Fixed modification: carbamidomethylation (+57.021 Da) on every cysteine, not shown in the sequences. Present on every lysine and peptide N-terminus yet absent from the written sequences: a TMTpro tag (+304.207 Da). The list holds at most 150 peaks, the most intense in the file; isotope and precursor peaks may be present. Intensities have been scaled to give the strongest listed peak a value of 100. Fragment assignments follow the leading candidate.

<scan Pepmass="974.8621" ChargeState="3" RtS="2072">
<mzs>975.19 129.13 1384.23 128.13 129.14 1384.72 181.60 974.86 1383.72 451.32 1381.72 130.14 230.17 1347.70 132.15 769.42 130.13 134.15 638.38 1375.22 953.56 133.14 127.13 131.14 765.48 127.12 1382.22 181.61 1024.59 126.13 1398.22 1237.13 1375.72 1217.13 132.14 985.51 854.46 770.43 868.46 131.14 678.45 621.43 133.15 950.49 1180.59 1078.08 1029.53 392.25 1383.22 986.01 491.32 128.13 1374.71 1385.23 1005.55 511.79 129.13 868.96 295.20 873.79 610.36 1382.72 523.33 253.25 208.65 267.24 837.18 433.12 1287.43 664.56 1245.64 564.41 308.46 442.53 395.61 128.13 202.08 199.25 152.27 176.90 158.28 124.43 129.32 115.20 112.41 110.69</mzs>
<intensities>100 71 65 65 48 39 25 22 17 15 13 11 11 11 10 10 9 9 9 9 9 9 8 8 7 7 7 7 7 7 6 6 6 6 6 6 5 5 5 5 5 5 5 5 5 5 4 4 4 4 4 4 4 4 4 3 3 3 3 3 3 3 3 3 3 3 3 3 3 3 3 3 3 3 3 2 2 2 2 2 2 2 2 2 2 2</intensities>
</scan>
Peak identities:
y1: 451.32
y2: 564.41
y3: 621.43
y4: 678.45
y5: 765.48
y7: 953.56
y8: 1024.59
b1: 392.25
b2: 491.32
b3: 638.38
b4: 769.42
b6^2+: 511.79
b14^2+: 868.46
b16^2+: 985.51
b6-NH3: 1005.55
prec^3+: 974.86
SGG internal: 202.08
reporter ion: 126.13
reporter ion: 127.12
reporter ion: 127.13
reporter ion: 128.13
reporter ion: 128.13
reporter ion: 128.13
reporter ion: 129.13
reporter ion: 129.13
reporter ion: 129.14
reporter ion: 130.13
reporter ion: 130.14
reporter ion: 131.14
reporter ion: 131.14
reporter ion: 132.14
reporter ion: 132.15
reporter ion: 133.14
reporter ion: 133.15
reporter ion: 134.15
b4 isotope: 770.43
b14^2+ isotope: 868.96
b16^2+ isotope: 986.01
Call: SVFMPRPQAVGSSSYASTSGGLK
Posterior probability: 0.99
Could also be: -
Formula: C116[13C]14H210N30[15N]4O39S | Theoretical neutral mass: 2921.5566 Da | Precursor error: +2.7 ppm | Intensity explained: 49% | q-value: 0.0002 | From protein: BRISC complex subunit Abraxas 2 (Abraxas2, Q3TCJ1) | Protein positions: 328-350 | Stretches of unproven order: P5-R6, P7-S14, S17-T18

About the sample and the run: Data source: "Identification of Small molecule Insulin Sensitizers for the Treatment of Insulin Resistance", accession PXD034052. The sample was sourced from Mus musculus. Conditions of this sample: multiplex: pooled TMTpro-16plex channels of mixed experimental conditions. The digesting enzyme was trypsin. Instrument: Orbitrap Eclipse (fragmentation by HCD).